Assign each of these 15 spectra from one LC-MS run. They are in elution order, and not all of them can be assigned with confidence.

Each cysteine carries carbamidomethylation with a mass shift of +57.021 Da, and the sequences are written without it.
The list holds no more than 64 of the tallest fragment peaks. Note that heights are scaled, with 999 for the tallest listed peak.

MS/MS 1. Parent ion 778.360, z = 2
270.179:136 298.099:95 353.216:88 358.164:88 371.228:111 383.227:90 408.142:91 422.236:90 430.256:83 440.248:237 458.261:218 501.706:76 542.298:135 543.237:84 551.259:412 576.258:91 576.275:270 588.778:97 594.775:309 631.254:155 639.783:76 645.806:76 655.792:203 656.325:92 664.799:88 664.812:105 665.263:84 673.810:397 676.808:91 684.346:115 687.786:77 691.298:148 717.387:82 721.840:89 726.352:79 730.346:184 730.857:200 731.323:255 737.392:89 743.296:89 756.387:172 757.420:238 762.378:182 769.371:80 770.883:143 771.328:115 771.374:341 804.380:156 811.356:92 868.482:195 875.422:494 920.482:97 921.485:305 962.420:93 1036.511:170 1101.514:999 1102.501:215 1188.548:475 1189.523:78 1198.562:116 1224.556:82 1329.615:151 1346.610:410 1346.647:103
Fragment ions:
y5: 542.298
y7: 757.420
y8: 920.482
y10: 1198.562
y12(2+): 721.840
b3: 358.164
b10: 1224.556
y11-NH3(2+): 655.792
precursor-H2O(2+): 769.371
Top hit: IDEYDYSKPIQGQ
Confidence: uncertain
Observed mass: 1554.705 Da

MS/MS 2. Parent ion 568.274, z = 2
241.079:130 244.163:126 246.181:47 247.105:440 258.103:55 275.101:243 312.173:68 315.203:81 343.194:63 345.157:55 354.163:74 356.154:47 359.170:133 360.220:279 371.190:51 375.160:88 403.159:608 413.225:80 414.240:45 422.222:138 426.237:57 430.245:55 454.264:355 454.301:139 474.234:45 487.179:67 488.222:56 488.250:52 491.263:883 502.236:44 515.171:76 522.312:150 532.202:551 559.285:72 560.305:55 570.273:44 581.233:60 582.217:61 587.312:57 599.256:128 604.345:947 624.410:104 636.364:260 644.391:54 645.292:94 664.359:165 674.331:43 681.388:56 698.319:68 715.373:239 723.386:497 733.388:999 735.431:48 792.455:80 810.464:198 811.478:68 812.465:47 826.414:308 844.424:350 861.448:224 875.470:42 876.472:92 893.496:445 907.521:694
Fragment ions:
y2: 246.181
y3: 360.220
y4: 491.263
y5: 604.345
y6: 733.388
y7: 861.448
b2: 275.101
b3: 403.159
b4: 532.202
y3-NH3: 343.194
y4-NH3: 474.234
y6-H2O: 715.373
y7-NH3: 844.424
y7-H2O(2+): 422.222
b4-NH3: 515.171
a2: 247.105
a3: 375.160
internal MNV: 345.157
internal QEL: 371.190
Top hit: (-18.01)-EYQELMNVK
Confidence: favoured
Observed mass: 1134.533 Da

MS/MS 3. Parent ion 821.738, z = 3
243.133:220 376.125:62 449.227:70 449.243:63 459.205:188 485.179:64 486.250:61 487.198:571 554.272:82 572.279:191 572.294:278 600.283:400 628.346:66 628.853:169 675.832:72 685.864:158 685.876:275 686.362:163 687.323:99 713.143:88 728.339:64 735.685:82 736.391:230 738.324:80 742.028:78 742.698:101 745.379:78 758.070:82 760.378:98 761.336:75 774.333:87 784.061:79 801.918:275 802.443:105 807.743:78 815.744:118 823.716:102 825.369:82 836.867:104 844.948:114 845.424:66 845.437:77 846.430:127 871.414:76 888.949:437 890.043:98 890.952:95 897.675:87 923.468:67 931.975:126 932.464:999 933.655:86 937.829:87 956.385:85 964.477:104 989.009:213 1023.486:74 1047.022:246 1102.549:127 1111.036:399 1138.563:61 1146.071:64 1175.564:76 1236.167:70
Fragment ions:
y13(2+): 685.876
y14(2+): 736.391
y15(2+): 801.918
y16(2+): 845.437
y17(2+): 888.949
y18(2+): 932.464
y19(2+): 989.009
y21(2+): 1111.036
y22(2+): 1175.564
b2: 243.133
b4: 487.198
b5: 600.283
b6: 687.323
y18-H2O(2+): 923.468
y21-NH3(2+): 1102.549
a5: 572.294
precursor-H2O(3+): 815.744
Top hit: LEEDISSSMTN(+0.98)STAASRPPVTLR
Confidence: outside chance
Observed mass: 2462.192 Da

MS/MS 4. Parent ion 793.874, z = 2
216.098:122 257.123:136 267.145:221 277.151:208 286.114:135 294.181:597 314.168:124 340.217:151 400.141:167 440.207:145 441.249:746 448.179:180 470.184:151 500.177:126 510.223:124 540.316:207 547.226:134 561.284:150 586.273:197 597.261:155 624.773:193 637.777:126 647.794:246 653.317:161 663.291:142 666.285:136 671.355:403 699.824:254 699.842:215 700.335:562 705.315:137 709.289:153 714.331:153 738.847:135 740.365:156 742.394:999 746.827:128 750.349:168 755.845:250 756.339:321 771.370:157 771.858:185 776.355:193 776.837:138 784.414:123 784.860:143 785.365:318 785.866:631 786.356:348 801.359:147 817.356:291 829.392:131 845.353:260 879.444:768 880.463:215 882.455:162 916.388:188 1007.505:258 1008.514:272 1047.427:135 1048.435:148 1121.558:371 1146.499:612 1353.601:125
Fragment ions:
y2: 294.181
y3: 441.249
y4: 540.316
y5: 671.355
y6: 742.394
y7: 879.444
y8: 1007.505
y9: 1121.558
y9(2+): 561.284
y11(2+): 699.842
y12(2+): 750.349
b7: 845.353
b8: 916.388
b9: 1047.427
b10: 1146.499
y2-NH3: 277.151
b4-H2O: 448.179
a7: 817.356
precursor-H2O(2+): 784.860
precursor-NH3(2+): 785.365
internal TN: 216.098
y8+i: 1008.514
b9+i: 1048.435
Top hit: STNYNQHAMVFFK
Confidence: secure
Modifications: none | Protein: Neutrophil gelatinase-associated lipocalin (LCN2, P80188) | Location: 132-144 | Observed mass: 1585.733 Da | Cleavage: one end was not made by the enzyme

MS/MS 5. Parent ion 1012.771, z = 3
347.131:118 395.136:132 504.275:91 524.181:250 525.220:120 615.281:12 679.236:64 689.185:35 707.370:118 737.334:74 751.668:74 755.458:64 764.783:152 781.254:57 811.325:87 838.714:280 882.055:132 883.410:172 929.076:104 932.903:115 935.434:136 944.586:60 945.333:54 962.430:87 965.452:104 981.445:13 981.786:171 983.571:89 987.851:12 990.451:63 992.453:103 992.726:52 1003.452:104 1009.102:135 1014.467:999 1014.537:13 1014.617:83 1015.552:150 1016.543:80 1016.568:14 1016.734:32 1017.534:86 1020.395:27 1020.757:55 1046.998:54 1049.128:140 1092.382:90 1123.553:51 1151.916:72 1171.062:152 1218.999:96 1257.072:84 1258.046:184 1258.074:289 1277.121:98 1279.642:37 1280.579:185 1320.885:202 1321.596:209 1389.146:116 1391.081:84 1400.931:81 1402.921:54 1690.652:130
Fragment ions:
y16(2+): 990.451
y17(2+): 1046.998
y20(2+): 1257.072
y21(2+): 1321.596
b3: 395.136
b4: 524.181
b6: 781.254
y8-NH3: 1003.452
y16-H2O(2+): 981.445
Top hit: AYCEPCYIN(+0.98)TLEQCNVCSKPIMER
Confidence: outside chance
Close rivals: AYCEPCYINTLEQCN(+0.98)VCSKPIMER (outside chance); AYCEPCYINTLEQ(+0.98)CNVCSKPIMER (outside chance)
These differ only in where the modification sits.
Observed mass: 3035.291 Da

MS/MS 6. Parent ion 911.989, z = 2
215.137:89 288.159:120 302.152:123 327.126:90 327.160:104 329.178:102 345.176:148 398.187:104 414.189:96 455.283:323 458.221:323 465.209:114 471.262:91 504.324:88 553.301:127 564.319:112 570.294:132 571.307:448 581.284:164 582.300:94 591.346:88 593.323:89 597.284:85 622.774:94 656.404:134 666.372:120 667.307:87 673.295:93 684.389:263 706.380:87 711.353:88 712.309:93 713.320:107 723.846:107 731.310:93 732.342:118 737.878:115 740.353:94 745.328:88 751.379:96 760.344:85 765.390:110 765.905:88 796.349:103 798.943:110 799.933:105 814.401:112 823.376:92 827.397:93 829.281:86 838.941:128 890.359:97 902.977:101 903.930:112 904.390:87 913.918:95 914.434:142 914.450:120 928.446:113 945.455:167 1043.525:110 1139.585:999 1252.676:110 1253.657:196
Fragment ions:
y4: 504.324
y5: 591.346
y10: 1139.585
y10(2+): 570.294
y11: 1252.676
b3: 329.178
b4: 458.221
b5: 571.307
b6: 684.389
b14(2+): 765.390
b15(2+): 838.941
b5-H2O: 553.301
b6-H2O: 666.372
precursor-H2O(2+): 902.977
internal VEIL: 455.283
Top hit: TQVEILPQGHESPIFK
Confidence: secure
Modifications: none | Protein: Macrophage-capping protein (CAPG, P40121) | Location: 326-341 | Observed mass: 1821.963 Da | Cleavage: one end was not made by the enzyme

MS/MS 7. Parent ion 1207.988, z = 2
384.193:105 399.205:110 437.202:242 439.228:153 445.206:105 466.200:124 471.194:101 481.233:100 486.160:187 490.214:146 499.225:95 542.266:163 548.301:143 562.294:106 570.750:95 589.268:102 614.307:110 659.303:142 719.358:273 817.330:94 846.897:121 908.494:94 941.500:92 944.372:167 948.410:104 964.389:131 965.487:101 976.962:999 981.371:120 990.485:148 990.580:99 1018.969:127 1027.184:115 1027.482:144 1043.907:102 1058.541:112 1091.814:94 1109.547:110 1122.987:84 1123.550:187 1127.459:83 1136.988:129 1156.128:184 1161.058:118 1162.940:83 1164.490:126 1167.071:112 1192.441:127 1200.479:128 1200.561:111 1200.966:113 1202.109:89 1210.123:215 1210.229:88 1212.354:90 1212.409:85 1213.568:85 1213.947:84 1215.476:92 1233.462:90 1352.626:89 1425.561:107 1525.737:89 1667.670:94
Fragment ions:
y6: 719.358
y8: 948.410
y10: 1164.490
y14: 1667.670
y19-NH3(2+): 1127.459
b5-H2O: 471.194
b11-H2O: 1233.462
Top hit: GSWGTVCDDSWDTNDAN(+0.98)VVCR
Confidence: uncertain
Observed mass: 2413.961 Da

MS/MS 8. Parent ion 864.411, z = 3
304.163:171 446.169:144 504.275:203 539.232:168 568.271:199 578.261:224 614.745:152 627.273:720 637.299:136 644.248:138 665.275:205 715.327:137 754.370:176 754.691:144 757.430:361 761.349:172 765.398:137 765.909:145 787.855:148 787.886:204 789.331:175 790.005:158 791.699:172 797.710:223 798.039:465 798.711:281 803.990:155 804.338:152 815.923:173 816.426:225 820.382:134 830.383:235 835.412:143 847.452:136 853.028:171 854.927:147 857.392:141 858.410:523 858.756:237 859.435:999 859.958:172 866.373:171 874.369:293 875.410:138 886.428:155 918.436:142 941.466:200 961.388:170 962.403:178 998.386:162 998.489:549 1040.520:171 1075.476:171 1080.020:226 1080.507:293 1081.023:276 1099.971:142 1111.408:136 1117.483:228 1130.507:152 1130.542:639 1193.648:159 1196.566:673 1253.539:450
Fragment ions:
y6: 757.430
y11: 1193.648
y14(2+): 765.398
y15(2+): 815.923
y16(2+): 859.435
y18(2+): 998.489
y19(2+): 1080.020
y20(2+): 1130.542
y21(3+): 797.710
b7: 874.369
b8: 961.388
b5-H2O: 578.261
precursor-H2O(3+): 858.410
precursor-NH3(3+): 858.756
y21(3+)+i: 798.039
y15(2+)+i: 816.426
Top hit: SLMTYDYSTAHQPGPNAPLSWVR
Confidence: probable
Modifications: none | Protein: Chitinase domain-containing protein 1 (CHID1, Q9BWS9) | Location: 257-279 | Observed mass: 2590.211 Da | Cleavage: one end was not made by the enzyme

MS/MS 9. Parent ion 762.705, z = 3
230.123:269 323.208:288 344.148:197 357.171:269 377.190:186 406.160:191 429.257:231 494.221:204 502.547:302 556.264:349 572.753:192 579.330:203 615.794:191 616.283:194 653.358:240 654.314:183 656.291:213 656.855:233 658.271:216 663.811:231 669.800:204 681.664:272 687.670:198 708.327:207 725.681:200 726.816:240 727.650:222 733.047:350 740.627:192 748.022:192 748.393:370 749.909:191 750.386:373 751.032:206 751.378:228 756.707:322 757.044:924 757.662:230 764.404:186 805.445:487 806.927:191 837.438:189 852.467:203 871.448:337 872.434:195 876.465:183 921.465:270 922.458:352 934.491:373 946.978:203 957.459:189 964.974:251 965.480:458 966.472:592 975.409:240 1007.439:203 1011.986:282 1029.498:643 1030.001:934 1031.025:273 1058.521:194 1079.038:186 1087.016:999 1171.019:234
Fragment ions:
y7: 805.445
y8: 934.491
y11(2+): 656.855
y12(2+): 749.909
y13(2+): 806.927
y14(2+): 871.448
y16(2+): 965.480
y17(2+): 1030.001
y18(2+): 1087.016
b3: 357.171
y10-H2O(2+): 579.330
b6-H2O: 656.291
precursor-H2O(3+): 756.707
precursor-NH3(3+): 757.044
Top hit: INESTQ(+0.98)NWHQLENIGNFIK
Confidence: uncertain
Close rivals: INESTQN(+0.98)WHQLENIGNFIK (outside chance); IN(+0.98)ESTQNWHQLENIGNFIK (outside chance)
These differ only in where the modification sits.
Protein: Calponin-1 (CNN1, P51911) | Location: 75-93 | Observed mass: 2285.093 Da

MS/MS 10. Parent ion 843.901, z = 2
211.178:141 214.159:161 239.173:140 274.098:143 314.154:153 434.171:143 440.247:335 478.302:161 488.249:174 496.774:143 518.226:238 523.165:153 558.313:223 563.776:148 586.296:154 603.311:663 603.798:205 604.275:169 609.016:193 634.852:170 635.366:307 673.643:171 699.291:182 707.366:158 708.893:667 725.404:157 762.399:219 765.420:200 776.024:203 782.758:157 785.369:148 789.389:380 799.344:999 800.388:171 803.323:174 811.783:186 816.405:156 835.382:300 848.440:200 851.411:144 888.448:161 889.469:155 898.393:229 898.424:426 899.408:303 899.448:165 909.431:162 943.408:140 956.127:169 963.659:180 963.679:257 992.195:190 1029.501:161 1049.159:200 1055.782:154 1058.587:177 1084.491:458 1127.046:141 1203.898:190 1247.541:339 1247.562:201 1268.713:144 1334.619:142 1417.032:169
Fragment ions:
y7: 799.344
y8: 898.424
y9: 1084.491
y10: 1247.562
b2: 239.173
b4: 440.247
b5: 603.311
b6: 789.389
b7: 888.448
a2: 211.178
precursor-NH3(2+): 835.382
Top hit: (+26.02)-VLNSYWVGEDSTYK
Confidence: uncertain
Observed mass: 1685.787 Da

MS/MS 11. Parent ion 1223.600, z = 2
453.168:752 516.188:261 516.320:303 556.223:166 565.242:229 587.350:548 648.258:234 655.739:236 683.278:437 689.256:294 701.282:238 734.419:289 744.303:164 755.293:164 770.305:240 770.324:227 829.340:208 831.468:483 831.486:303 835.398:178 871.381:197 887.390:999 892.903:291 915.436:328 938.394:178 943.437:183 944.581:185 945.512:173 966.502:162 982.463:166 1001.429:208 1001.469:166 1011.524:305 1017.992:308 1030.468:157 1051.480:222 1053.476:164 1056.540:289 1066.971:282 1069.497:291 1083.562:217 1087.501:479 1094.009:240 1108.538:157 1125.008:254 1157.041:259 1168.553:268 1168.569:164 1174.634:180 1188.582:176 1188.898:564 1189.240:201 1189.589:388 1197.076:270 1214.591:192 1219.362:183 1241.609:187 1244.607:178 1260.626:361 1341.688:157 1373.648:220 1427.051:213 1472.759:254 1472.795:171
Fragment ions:
y5: 516.320
y6: 587.350
y7: 734.419
y8: 831.468
y9: 945.512
y11: 1189.589
y12: 1260.626
y14: 1472.759
y20(2+): 1017.992
b8: 701.282
b10: 887.390
b12: 1087.501
y10-H2O: 1056.540
y13-H2O: 1341.688
b8-H2O: 683.278
b9-H2O: 770.305
b12-H2O: 1069.497
b13-H2O: 1168.569
precursor-H2O(2+): 1214.591
Top hit: VSN(-17.03)GAGTMSVSLVADENPFAQGALK
Confidence: uncertain
Observed mass: 2445.185 Da

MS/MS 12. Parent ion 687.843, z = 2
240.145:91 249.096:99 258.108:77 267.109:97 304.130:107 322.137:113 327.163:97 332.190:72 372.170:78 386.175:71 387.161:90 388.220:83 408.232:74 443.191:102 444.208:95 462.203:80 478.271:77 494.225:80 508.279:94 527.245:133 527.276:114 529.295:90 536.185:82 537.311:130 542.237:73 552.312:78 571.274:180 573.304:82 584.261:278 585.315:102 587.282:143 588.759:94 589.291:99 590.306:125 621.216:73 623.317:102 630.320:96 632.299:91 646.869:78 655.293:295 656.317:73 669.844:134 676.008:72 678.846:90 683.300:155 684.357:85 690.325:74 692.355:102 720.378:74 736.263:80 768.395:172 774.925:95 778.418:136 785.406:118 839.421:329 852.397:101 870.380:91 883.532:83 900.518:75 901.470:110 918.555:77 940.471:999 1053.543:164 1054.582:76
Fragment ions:
y4: 527.245
y5: 584.261
y6: 655.293
y7: 768.395
y8: 839.421
y9: 940.471
y10: 1053.543
y10(2+): 527.276
b3: 322.137
b7: 720.378
y2-H2O: 267.109
b3-H2O: 304.130
b6-H2O: 589.291
precursor-H2O(2+): 678.846
internal AGE: 258.108
Top hit: SSFITALAGELEH
Confidence: secure
Modifications: none | Protein: Mitochondrial chaperone BCS1 (BCS1L, Q9Y276) | Location: 237-249 | Observed mass: 1373.671 Da | Cleavage: one end was not made by the enzyme

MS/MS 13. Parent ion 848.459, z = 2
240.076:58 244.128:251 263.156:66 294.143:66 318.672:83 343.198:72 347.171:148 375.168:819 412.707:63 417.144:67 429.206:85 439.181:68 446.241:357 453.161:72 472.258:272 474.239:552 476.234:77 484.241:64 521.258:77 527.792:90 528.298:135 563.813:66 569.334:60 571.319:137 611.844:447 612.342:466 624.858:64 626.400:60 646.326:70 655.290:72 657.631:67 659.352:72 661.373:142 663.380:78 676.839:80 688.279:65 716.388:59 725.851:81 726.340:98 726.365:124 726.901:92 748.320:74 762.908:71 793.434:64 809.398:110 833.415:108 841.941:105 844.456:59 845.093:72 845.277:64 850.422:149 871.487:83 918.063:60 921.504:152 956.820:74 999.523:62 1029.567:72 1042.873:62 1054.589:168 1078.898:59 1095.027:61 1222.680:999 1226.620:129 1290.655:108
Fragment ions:
y6: 716.388
y7: 844.456
y9: 1054.589
y9(2+): 527.792
y11: 1222.680
y11(2+): 611.844
y12(2+): 661.373
y13(2+): 726.901
b3: 244.128
b4: 375.168
b5: 474.239
a5: 446.241
y11(2+)+i: 612.342
Top hit: SGVMVPAPIQDLEALR
Confidence: probable
Modifications: none | Protein: Ataxin-10 (ATXN10, Q9UBB4) | Location: 12-27 | Observed mass: 1694.903 Da | Cleavage: one end was not made by the enzyme

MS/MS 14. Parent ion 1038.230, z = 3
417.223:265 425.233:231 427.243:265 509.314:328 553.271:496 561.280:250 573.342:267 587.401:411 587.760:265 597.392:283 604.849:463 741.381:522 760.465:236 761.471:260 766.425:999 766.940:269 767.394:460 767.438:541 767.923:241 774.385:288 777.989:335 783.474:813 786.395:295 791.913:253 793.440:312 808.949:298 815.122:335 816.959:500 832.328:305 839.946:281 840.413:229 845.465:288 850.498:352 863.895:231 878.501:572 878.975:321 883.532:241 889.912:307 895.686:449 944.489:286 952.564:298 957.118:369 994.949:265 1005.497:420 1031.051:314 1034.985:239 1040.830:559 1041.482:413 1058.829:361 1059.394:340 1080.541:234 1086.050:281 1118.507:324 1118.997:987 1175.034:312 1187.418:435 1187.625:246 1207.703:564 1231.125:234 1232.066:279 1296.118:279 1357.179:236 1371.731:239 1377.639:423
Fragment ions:
y5: 573.342
y7: 783.474
y11: 1207.703
y14(2+): 766.940
y25(2+): 1371.731
b6: 597.392
b7: 760.465
Top hit: LASVLLYSDYGIGEVPVEPLDVPLPSTIR
Confidence: probable
Modifications: none | Protein: Bifunctional coenzyme A synthase (COASY, Q13057) | Location: 147-175 | Observed mass: 3111.668 Da

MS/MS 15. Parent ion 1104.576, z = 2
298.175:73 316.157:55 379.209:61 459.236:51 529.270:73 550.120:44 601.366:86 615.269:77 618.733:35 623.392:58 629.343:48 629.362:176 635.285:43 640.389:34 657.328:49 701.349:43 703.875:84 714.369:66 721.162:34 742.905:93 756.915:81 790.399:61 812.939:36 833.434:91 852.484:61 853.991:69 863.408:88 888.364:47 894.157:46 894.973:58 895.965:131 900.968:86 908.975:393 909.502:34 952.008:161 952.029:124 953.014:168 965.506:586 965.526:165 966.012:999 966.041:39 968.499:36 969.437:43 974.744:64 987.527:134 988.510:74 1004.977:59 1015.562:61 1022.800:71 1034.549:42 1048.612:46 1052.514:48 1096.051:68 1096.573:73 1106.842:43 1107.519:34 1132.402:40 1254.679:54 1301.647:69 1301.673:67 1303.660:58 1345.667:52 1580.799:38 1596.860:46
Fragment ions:
y4: 529.270
y5: 657.328
y11: 1345.667
y13(2+): 790.399
y16(2+): 952.008
y17(2+): 987.527
b6: 629.362
b16(2+): 908.975
b17(2+): 965.506
y15-NH3(2+): 894.973
a6: 601.366
precursor-NH3(2+): 1096.051
internal QHI: 379.209
b17(2+)+i: 966.012
Top hit: SFAPILPHLAEEVFQHIPY
Confidence: outside chance
Observed mass: 2207.137 Da

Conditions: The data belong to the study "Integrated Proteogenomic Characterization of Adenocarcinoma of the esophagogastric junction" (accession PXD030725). Source species: Homo sapiens. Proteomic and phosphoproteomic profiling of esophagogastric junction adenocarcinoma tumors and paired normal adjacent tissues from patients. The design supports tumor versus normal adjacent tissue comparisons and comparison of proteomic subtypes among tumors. Peptides were generated by digestion with trypsin. Spectrometer: autoflex.